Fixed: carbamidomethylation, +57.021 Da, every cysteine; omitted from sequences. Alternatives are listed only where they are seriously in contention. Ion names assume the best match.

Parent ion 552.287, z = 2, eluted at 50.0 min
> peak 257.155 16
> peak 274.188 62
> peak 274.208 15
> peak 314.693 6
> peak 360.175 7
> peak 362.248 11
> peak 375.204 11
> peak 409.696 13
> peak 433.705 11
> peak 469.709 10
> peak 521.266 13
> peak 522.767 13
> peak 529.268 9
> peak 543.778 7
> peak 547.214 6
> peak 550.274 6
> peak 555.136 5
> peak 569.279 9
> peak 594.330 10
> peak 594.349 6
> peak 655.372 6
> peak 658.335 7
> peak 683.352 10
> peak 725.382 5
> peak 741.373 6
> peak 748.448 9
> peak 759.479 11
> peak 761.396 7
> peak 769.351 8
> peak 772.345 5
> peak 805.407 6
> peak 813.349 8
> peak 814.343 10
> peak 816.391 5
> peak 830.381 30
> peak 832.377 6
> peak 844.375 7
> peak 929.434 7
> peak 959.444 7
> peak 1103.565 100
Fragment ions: y2+ at 274.188 | parent-NH3++ at 543.778 | b4-H2O+ at 550.274 | y5+ at 683.352 | b6-NH3+ at 813.349 | b6+ at 830.381 | b7+ at 929.434 | parent+ at 1103.565
Call: RTYFFDVR
Est. probability: 90%
Could also be: nothing close
Modifications: none | Calculated mass: 1102.5560 Da | Share of listed intensity explained: 46% | Neutral mass: 1102.559 Da | Order not fixed by the main ion series: R1-Y3, F4-D6

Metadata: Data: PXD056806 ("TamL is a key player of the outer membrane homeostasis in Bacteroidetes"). The sample is from Flavobacterium johnsoniae. Sample conditions: medium: CYE medium. Enzyme used for proteolysis: trypsin. Measurements were performed with timsTOF Pro as the instrument.